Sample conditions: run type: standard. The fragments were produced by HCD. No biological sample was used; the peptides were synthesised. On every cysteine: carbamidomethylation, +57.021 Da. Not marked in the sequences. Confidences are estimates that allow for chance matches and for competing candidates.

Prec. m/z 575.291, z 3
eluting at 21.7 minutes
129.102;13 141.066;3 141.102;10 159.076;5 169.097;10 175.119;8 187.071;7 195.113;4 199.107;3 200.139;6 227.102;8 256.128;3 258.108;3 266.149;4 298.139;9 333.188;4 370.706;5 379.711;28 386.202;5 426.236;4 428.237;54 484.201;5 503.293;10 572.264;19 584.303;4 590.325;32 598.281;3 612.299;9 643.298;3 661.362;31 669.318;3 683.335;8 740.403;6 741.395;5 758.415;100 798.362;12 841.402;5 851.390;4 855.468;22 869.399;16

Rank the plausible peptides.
{"GEAKGEPEAPPASGLASR": "99%"}

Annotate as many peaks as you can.
  141.10 internal-AP-CO
  159.08 a2
  169.10 internal-AP
  175.12 y1
  187.07 b2
  195.11 internal-PP
  199.11 internal-EP-CO
  200.14 internal-AK
  227.10 internal-EP
  256.13 internal-PAS
  258.11 b3
  266.15 internal-APP
  298.14 internal-PEA
  333.19 y3
  370.71 y8-H2O++
  379.71 y8++
  386.20 b4
  426.24 internal-PASGL
  428.24 y9++
  503.29 y5
  572.26 b6
  590.33 y6
  661.36 y7
  669.32 b7
  740.40 y8-H2O
  741.40 y8-NH3
  758.42 y8
  798.36 b8
  841.40 a9
  851.39 b9-H2O
  855.47 y9
  869.40 b9

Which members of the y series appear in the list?
y1, y3, y5, y6, y7, y8 and y9.